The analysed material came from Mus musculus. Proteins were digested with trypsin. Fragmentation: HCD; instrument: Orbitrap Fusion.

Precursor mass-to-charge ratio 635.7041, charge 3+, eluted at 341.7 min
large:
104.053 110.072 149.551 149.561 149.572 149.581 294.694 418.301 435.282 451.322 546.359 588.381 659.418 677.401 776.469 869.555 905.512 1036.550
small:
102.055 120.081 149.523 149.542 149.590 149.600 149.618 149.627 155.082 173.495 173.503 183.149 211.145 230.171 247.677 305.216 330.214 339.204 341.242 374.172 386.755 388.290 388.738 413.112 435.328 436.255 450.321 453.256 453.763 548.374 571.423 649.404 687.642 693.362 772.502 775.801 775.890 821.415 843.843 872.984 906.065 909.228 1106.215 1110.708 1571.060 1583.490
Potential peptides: {"[+304.2071]-LQMVEMPLAHK[+304.2071]": 0.99}
Modifications: a TMTpro tag on the N-terminus and a TMTpro tag on K11; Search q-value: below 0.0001; Protein match: Serpin H1 (Serpinh1, P19324); Residues: 252-262; Protein's organism: Mus musculus; Observed mass: 1904.090 Da; Stretches of unproven order: none
Explained peaks: 451.322 = y1, 588.381 = y2, 294.694 = y2(2+), 659.418 = y3, 330.214 = y3(2+), 772.502 = y4, 386.755 = y4(2+), 869.555 = y5, 435.282 = y5(2+), 418.301 = b1, 546.359 = b2, 677.401 = b3, 776.469 = b4, 905.512 = b5, 1036.550 = b6, 649.404 = a3, 183.149 = int(PL-CO), 211.145 = int(PL), 102.055 = E immonium, 104.053 = M immonium, 110.072 = H immonium, 305.216 = whole tag